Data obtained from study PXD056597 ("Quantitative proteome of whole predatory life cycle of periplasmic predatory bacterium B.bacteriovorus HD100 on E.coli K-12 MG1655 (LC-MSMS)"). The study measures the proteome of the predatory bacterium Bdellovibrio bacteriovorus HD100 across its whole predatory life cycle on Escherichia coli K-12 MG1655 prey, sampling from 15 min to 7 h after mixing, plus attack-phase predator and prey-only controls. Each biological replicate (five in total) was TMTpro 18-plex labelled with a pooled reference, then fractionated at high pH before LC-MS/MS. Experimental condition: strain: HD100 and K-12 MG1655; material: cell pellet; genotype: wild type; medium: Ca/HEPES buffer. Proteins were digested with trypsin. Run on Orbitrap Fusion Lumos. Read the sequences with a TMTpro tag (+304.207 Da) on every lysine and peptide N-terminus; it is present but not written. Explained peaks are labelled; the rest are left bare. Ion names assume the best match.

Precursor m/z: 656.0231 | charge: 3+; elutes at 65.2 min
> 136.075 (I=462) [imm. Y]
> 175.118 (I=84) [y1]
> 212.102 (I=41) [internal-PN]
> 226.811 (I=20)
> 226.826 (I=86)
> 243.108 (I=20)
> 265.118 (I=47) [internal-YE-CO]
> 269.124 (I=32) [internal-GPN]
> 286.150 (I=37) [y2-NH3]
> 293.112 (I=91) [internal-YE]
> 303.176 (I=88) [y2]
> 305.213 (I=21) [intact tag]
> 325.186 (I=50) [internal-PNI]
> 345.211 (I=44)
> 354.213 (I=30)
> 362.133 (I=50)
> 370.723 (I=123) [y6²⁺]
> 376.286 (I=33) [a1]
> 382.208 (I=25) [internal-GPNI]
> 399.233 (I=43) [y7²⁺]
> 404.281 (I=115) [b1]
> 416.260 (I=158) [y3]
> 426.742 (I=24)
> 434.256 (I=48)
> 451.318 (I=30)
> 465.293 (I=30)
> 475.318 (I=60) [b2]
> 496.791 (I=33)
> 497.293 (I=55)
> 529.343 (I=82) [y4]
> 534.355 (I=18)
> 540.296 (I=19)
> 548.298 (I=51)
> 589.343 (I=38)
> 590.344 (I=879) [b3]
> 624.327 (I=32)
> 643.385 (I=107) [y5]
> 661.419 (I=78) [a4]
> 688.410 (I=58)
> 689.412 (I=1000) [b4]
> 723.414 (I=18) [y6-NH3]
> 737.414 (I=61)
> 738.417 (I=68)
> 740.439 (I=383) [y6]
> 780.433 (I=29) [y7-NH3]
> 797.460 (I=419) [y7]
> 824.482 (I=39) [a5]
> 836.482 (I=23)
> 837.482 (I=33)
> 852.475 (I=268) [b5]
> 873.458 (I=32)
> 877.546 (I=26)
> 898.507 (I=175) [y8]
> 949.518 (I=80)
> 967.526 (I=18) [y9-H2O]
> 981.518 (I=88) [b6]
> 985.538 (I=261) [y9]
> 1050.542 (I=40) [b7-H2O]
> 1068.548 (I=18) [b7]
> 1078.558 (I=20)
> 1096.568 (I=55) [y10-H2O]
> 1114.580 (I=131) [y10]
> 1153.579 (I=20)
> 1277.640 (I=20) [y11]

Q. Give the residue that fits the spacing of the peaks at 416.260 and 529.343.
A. Gap: 113.083 | Match: leucine or isoleucine (L/I) | Residue mass: 113.084

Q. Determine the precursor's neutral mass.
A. 1965.047 Da, where the mass equals 3 times (m/z − 1.00728).

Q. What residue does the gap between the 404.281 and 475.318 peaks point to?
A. The observed gap, 71.037, agrees with the residue mass of alanine (A), 71.037.

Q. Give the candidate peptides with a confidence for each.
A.
1) VADVYESTGPNIIQR (secure, 99%)

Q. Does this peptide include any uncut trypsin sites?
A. Missed sites: 0.

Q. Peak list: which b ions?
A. b1, b2, b3, b4, b5, b6 and b7.